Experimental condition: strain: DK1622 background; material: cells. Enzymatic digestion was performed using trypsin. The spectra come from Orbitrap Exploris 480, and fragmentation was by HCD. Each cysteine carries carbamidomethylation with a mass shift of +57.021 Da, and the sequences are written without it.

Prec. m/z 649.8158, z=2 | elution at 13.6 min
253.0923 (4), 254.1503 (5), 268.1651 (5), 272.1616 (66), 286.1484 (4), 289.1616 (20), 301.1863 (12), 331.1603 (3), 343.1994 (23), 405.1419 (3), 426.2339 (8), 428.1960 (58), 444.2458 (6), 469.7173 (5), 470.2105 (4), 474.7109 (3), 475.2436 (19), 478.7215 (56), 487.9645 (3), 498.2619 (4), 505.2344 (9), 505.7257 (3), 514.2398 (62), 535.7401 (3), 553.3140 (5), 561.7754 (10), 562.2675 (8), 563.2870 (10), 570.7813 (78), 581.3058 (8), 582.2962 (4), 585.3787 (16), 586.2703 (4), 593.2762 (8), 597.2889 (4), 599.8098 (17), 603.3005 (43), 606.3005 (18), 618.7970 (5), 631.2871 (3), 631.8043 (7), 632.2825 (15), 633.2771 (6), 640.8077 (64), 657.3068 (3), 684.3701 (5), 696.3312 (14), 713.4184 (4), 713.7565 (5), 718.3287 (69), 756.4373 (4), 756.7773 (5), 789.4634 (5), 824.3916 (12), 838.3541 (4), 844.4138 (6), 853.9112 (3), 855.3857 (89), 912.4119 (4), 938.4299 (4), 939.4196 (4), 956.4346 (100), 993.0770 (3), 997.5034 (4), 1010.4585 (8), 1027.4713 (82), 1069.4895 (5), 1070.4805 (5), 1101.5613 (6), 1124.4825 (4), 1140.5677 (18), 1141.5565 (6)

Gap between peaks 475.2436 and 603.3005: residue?
That is a gap of 128.0569, so it matches glutamine (Q) (residue mass 128.0586).

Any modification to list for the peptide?
No modification to report.

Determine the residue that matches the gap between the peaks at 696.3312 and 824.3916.
Between the peaks lies a gap of 128.0604, matching glutamine (Q), for which the residue mass is 128.0586.

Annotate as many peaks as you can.
253.0923 = int HD | 254.1503 = b3-H2O | 272.1616 = b3 | 289.1616 = y3 | 343.1994 = b4 | 426.2339 = b5-H2O | 428.1960 = y7 2+ | 444.2458 = b5 | 469.7173 = y8-H2O 2+ | 470.2105 = y8-NH3 2+ | 475.2436 = y4 | 478.7215 = y8 2+ | 505.2344 = y9-H2O 2+ | 505.7257 = y9-NH3 2+ | 514.2398 = y9 2+ | 553.3140 = a6 | 561.7754 = y10-H2O 2+ | 562.2675 = y10-NH3 2+ | 570.7813 = y10 2+ | 581.3058 = b6 | 586.2703 = y5-NH3 | 597.2889 = y11-H2O 2+ | 603.3005 = y5 | 606.3005 = y11 2+ | 640.8077 = precursor-H2O 2+ | 696.3312 = b7 | 718.3287 = y6 | 824.3916 = b8 | 838.3541 = y7-NH3 | 855.3857 = y7 | 938.4299 = y8-H2O | 956.4346 = y8 | 1027.4713 = y9

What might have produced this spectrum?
{"SALATHDQWGGR": "confident, 99%"}

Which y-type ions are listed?
y3, y4, y5, y6, y7, y8, y9, y10 and y11.

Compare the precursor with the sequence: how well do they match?
theoretical_mz=649.8154; error=+0.5 ppm.